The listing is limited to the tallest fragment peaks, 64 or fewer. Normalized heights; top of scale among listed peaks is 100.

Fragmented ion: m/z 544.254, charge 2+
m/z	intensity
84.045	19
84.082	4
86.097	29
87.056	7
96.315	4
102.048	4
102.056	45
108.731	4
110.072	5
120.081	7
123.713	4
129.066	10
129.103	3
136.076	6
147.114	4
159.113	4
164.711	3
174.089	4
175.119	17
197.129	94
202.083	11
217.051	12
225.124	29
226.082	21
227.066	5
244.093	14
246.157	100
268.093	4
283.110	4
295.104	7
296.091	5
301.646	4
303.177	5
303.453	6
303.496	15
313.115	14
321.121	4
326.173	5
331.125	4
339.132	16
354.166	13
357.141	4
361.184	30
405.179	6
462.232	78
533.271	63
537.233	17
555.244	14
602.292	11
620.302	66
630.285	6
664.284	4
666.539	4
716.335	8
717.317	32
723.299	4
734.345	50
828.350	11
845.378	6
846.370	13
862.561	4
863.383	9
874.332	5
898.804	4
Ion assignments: y1 +R (175.12), y2 +A (246.16), y3 +D (361.18), y4 +T (462.23), y5 +A (533.27), y6 +S (620.30), y7 +N (734.35), y8 +E (863.38), b2 +(-17.03)-QI (225.12), b3 +E (354.17), b5 +NS (555.24), y6-H2O (602.29), y6-H2O^2 (301.65), y7-H2O (716.34), y7-NH3 (717.32), y8-H2O (845.38), y8-NH3 (846.37), b5-H2O (537.23), a1 (84.05), a2 (197.13), a3 (326.17), int. NS-CO (174.09), int. NS (202.08), int. EN-H2O (226.08), int. EN (244.09), int. ENS-H2O (313.12), int. ENS (331.13), imm L/I (86.10), imm N (87.06), imm E (102.06)
Interpretation: (-17.03)-QIENSATDAR
How sure: 0.99
Mods: cyclisation to pyroglutamate on the N-terminus
Molecular formula: C43H70N14O19
Monoisotopic mass: 1086.4942 Da
Share of listed intensity explained: 81%
Cleavages seen: 8 of 9
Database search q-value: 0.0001

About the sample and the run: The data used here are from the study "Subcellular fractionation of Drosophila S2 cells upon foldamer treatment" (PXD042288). Sample source (organism): Drosophila melanogaster. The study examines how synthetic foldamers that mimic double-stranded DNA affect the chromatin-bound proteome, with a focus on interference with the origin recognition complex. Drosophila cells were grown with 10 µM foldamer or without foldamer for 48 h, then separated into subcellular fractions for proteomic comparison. Conditions of this sample: material: cultured cells; medium: Schneider's Drosophila medium; time: 48 h. The protein sample was treated with trypsin for digestion. Precursors were fragmented using HCD; instrument: Q Exactive HF.